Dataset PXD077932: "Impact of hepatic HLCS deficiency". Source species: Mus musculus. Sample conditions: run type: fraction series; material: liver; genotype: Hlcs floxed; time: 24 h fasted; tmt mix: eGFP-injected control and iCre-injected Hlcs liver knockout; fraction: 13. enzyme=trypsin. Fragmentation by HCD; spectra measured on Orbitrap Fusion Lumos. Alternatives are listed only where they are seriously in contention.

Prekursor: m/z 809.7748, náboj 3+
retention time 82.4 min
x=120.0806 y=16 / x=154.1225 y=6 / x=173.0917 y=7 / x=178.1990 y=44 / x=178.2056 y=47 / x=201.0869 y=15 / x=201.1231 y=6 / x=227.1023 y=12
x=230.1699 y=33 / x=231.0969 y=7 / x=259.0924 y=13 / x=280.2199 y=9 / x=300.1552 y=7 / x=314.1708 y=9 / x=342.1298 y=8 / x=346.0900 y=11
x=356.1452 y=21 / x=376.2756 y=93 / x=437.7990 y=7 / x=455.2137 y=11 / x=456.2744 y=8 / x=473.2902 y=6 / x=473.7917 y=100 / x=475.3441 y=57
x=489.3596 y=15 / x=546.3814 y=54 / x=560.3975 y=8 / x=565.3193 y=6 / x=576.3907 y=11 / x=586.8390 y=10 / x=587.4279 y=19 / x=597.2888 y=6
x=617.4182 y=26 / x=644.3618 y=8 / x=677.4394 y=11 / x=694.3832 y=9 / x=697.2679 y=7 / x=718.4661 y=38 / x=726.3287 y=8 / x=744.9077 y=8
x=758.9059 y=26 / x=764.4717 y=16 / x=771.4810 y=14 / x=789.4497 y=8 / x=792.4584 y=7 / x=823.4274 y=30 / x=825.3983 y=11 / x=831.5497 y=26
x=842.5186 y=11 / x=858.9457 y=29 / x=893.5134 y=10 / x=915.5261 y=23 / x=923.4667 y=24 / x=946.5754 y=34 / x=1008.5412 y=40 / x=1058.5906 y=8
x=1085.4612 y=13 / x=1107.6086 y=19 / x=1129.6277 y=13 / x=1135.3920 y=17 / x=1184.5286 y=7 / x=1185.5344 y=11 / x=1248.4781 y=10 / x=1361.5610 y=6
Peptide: EETPEEVAAEVLAEVITAAVK[TMT6plex]
Confidence: fairly high
Competing matches: none
Chemical formula: C104[13C]4H180N23[15N]O38
Intensity explained: 36%
Backbone bonds with an ion: 9 of 20
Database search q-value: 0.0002
Source protein: A-kinase anchor protein 8 (Akap8, Q9DBR0)
Position in protein: 563-583
Neutral mass: 2426.303 Da
Stretches of unproven order: T3-E10, L12-V15
Ions assigned: 376.28 y1+ | 475.34 y2+ | 546.38 y3+ | 718.47 y5+ | 230.17 tag ion | 617.42 y4+ | 831.55 y6+ | 356.15 int(PEE) | 1085.46 b10+ | 259.09 b2+ | 455.21 int(PEEV) | 314.17 int(LAE) | 342.13 b3-H2O+ | 231.10 a2+ | 697.27 b6-H2O+ | 300.16 int(EVA) | 1184.53 b11+ | 597.29 int(PEEVAA)